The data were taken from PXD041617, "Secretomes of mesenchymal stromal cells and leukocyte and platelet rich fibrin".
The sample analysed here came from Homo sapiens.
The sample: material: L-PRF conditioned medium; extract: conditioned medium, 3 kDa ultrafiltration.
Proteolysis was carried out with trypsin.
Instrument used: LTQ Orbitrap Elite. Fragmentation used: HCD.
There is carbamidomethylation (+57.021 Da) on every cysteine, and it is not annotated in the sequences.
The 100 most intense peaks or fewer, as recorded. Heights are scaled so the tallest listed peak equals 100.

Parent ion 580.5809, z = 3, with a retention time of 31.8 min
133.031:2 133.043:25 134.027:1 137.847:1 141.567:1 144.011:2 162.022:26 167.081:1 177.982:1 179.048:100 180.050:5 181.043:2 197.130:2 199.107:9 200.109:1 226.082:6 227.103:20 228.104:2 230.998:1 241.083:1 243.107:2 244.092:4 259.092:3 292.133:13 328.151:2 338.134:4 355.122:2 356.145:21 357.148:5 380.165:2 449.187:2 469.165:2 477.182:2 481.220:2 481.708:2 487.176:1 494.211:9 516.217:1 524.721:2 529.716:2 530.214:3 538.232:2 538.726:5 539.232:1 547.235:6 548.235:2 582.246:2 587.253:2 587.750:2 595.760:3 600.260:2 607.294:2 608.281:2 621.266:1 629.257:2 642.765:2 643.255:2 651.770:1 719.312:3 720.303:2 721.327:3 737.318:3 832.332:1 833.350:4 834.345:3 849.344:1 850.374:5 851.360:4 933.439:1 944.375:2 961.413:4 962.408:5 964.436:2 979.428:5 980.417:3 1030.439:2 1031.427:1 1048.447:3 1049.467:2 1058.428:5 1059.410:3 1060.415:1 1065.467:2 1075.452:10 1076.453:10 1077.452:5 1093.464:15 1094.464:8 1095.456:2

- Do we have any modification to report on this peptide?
  Negative.

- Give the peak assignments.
  179.048 y(1)
292.133 y(2)
244.092 b(2)
487.176 b(4)
600.260 b(5)
737.318 b(6)
851.360 b(7)
979.428 b(8)
1093.464 b(9)
547.235 b(9)++
595.760 b(10)++
629.257 y(5)-H2O
226.082 b(2)-H2O
355.122 b(3)-H2O
469.165 b(4)-H2O
582.246 b(5)-H2O
719.312 b(6)-H2O
720.303 b(6)-NH3
833.350 b(7)-H2O
961.413 b(8)-H2O
962.408 b(8)-NH3
481.708 b(8)-NH3++
1075.452 b(9)-H2O
538.232 b(9)-H2O++
538.726 b(9)-NH3++
587.253 b(10)-NH3++
651.770 b(11)-NH3++
1065.467 a(9)
199.107 internal PE-CO
227.103 internal PE
241.083 internal EE-H2O
243.107 internal NQ
259.092 internal EE
338.134 internal PEE-H2O
356.145 internal PEE
380.165 internal HNQ
494.211 internal HNQN
133.043 imm(C(cam))
180.050 y(1) M+1
200.109 internal PE-CO M+1
228.104 internal PE M+1
357.148 internal PEE M+1
539.232 b(9)-NH3++ M+1
587.750 b(10)-NH3++ M+1
1076.453 b(9)-H2O M+1
1077.452 b(9)-H2O M+2
1094.464 b(9) M+1

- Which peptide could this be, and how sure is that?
  1. ENENIHNQNPEELC (high, 99%)